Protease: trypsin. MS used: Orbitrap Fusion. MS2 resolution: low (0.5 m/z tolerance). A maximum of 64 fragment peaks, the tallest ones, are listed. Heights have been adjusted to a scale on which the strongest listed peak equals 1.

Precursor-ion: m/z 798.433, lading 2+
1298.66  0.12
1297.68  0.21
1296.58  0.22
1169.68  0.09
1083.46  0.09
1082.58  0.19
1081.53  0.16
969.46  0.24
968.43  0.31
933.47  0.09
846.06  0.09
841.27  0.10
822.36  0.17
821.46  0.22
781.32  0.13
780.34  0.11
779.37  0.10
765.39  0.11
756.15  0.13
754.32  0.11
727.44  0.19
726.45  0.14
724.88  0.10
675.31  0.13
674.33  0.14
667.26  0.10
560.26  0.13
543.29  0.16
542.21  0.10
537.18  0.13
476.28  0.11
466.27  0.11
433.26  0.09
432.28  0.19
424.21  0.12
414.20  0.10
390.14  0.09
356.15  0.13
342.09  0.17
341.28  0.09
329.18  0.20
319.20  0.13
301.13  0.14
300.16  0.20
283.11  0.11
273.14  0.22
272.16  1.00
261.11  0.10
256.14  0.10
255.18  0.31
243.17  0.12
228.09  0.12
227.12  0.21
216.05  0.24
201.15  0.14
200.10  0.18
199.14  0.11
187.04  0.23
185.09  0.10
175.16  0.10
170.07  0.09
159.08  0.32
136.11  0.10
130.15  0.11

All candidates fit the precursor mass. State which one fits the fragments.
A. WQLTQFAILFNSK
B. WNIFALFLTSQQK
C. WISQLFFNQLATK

C, peptide WISQLFFNQLATK. In terms of matched b and y ions, the counts are 0 for A, 2 for B and 9 for C.

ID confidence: 99%
Labelled peaks: 272.16: a2, 968.43: y8, 969.46: y8 iso1, 821.46: y7, 1296.58: y11, 1297.68: y11 iso1, 300.16: b2, 432.28: y4, 543.29: y5-NH3, 1081.53: y9, 674.33: y6, 319.20: y3, 560.26: y5, 414.20: y4-H2O